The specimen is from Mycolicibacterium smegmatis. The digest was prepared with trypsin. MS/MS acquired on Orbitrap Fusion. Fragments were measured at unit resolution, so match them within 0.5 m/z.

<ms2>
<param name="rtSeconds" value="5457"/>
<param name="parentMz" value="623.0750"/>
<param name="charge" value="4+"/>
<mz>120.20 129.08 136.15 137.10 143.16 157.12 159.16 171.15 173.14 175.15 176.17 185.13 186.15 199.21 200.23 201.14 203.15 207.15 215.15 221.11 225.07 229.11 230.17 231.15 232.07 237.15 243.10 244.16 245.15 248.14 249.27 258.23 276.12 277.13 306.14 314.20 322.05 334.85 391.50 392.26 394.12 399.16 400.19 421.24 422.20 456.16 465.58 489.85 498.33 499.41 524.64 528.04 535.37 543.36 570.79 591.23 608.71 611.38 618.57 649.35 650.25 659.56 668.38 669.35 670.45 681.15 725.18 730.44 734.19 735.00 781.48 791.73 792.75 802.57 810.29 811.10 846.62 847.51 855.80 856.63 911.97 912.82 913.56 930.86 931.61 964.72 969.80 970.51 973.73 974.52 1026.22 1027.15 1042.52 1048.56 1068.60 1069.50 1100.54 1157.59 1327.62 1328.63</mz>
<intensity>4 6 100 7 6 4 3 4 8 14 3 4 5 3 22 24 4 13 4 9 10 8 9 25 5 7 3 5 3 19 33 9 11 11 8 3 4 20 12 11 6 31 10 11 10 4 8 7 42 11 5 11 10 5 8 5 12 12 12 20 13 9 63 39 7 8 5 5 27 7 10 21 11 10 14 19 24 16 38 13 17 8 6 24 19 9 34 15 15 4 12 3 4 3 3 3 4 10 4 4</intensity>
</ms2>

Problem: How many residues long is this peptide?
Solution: Residues: 21.

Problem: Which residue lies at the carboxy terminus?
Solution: R (arginine).

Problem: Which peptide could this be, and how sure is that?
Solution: QFYLDLQDERLESALGIVHSR
Confidence: confident, 99%

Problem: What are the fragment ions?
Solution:
  120.20 immonium F
  136.15 immonium Y
  157.12 y1-H2O
  175.15 y1
  200.23 y3^2
  244.16 y2-H2O
  248.14 a2
  258.23 b2-H2O
  276.12 b2
  334.85 y6^2
  391.50 y7^2
  399.16 y3
  400.19 y3 M+1
  421.24 b3-H2O
  498.33 y4
  499.41 y4 M+1
  570.79 y15^3
  608.71 y16^3
  611.38 y5
  649.35 b5-H2O
  668.38 y6
  734.19 y13^2
  781.48 y7
  791.73 y14^2
  855.80 y15^2
  969.80 y17^2
  1026.22 y18^2
  1068.60 y10

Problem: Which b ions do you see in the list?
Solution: b2.

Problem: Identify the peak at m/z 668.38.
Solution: m/z 668.38 corresponds to y6, i.e. the last 6 residues (GIVHSR), charge 1+.

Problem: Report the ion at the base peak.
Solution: That's immonium Y at m/z 136.15, in other words the immonium ion of tyrosine.